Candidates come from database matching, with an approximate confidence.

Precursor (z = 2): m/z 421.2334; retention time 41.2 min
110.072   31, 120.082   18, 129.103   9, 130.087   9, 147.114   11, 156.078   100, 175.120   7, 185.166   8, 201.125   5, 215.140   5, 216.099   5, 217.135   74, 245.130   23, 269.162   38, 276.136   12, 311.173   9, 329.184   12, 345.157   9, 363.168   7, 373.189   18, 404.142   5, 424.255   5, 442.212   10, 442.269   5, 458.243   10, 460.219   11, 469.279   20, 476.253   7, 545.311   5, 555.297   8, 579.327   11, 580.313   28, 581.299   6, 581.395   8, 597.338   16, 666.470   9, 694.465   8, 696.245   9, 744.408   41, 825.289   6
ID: PFQSLIH
Assignment confidence: 50%
Other contenders: PFQSIIH (50%)
Observed mass: 840.452 Da
Matched peaks (first sequence):
mz,ion
156.078,y1 +H
269.162,y2 +I
469.279,y4 +SL
597.338,y5 +Q
744.408,y6 +F
245.130,b2 +PF
373.189,b3 +Q
460.219,b4 +S
579.327,y5-H2O
580.313,y5-NH3
442.212,b4-H2O
555.297,b5-H2O
217.135,a2
201.125,int. SL
216.099,int. QS
276.136,int. FQ
311.173,int. QSL-H2O
329.184,int. QSL
345.157,int. FQS-H2O
363.168,int. FQS
442.269,int. QSLI
476.253,int. FQSL
110.072,H immonium
120.082,F immonium

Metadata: The biological source of the sample is Homo sapiens. MS/MS fragmentation: HCD.